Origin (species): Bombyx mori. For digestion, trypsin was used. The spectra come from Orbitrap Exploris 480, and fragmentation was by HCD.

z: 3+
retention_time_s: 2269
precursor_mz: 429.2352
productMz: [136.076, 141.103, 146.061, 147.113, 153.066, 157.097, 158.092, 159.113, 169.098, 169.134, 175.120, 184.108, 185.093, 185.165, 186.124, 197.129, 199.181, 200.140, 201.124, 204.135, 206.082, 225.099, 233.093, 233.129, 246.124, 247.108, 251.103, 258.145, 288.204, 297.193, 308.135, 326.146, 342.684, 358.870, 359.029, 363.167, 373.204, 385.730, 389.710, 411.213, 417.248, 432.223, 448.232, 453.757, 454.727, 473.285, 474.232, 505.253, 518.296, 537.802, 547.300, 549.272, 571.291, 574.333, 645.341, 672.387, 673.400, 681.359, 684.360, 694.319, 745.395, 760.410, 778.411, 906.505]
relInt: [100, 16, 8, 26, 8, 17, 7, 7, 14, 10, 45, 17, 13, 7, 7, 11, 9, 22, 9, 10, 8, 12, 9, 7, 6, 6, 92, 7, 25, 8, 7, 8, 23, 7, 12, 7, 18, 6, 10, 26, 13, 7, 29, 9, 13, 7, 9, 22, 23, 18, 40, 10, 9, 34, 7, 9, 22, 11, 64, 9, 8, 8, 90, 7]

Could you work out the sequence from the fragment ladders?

Precursor neutral mass is 1284.684 Da (m/z 429.2352, charge state 3+).

y ladder (C-terminus first), start = water + proton (19.018):
y1 175.120: +156.102 = R
y2 288.204: +113.084 = L/I
y3 417.248: +129.044 = E
y4 518.296: +101.048 = T
y5 681.359: +163.063 = Y
y6 778.411: +97.052 = P
y7 906.505: +128.094 = K
From the last y ion up to MH+: 379.19 = an unread stretch

From these steps alone: (379.19 Da)KPYTELR. Mass does not tell L from I, so L stands for either.

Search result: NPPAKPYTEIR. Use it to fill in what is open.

NPPA accounts for the 379.19 gap (calc. 379.186).
Whole peptide: calculated 1284.683 Da, measured 1284.684.

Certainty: confident, 99%
Fragment assignments: 136.076 Y immonium | 158.092 y1-17 | 175.120 y1 | 184.108 a2 | 288.204 y2 | 297.193 int PAK | 358.870 y9(3+) | 363.167 b4-17 | 389.710 y6(2+) | 417.248 y3 | 453.757 y7(2+) | 518.296 y4 | 537.802 y9(2+) | 681.359 y5 | 778.411 y6 | 906.505 y7